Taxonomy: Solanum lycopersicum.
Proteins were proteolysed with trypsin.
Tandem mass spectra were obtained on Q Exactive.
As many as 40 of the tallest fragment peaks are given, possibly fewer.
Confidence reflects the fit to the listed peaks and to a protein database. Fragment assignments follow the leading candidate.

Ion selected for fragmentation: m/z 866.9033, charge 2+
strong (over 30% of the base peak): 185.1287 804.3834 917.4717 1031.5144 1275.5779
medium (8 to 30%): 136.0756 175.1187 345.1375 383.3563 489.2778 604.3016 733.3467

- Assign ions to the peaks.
  175.1187 = y1, 185.1287 = b2, 345.1375 = int ASDA, 489.2778 = y4, 604.3016 = y5, 733.3467 = y6, 804.3834 = y7, 917.4717 = y8, 1031.5144 = y9, 1275.5779 = y11

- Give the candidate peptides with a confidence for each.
  LASDADENLAEDVQSR
Probability: 99%

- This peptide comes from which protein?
  CP-type G domain-containing protein (A0A3Q7J149), residues 284 to 299.